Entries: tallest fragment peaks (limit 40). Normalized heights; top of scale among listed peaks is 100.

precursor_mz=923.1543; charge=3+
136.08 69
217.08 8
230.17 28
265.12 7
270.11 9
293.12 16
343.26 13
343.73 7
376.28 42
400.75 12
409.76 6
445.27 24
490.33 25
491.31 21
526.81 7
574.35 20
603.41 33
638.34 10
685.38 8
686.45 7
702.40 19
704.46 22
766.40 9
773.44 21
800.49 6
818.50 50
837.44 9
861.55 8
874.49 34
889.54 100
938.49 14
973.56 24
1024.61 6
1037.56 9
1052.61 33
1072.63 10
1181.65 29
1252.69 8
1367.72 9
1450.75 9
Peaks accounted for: [(376.28, "y1"), (491.31, "y2"), (638.34, "y3"), (766.40, "y4"), (837.44, "y5"), (938.49, "y6"), (1037.56, "y7"), (343.26, "b1"), (490.33, "b2"), (603.41, "b3"), (704.46, "b4"), (818.50, "b5"), (889.54, "b6"), (1052.61, "b7"), (1181.65, "b8"), (1252.69, "b9"), (1367.72, "b10"), (574.35, "y3-CH4SO"), (702.40, "y4-CH4SO"), (773.44, "y5-CH4SO"), (874.49, "y6-CH4SO"), (973.56, "y7-CH4SO"), (1072.63, "y8-CH4SO"), (686.45, "b4-H2O"), (800.49, "b5-H2O"), (1450.75, "b11-H2O"), (861.55, "a6"), (1024.61, "a7"), (217.08, "internal-DT"), (265.12, "internal-TY"), (293.12, "internal-YE"), (136.08, "immonium Y"), (230.17, "cleaved tag")]
Potential peptides:
1. [TMT6plex]-IFITNAYEADTYVVTAQM[Oxidation]DK[TMT6plex] - 0.99
Modified residues: a TMT 6/10/11-plex tag on the N-terminus, oxidation on M18 and a TMT 6/10/11-plex tag on K20
Chemical formula: C119[13C]8H197N25[15N]2O39S
Calculated monoisotopic mass: 2766.4192 Da
Share of listed intensity explained: 91%
Species: Desulfitobacterium hafniense
Neutral mass: 2766.441 Da
Residues the ladder does not order: T11-V13

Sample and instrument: The sample was prepared from Desulfitobacterium hafniense DCB-2. The sample: strain: DCB-2; material: cells; extract: OFF-Gel peptide fraction; fraction: 01. The proteins underwent trypsin digestion. Fragmentation: HCD; instrument: Orbitrap Fusion Lumos.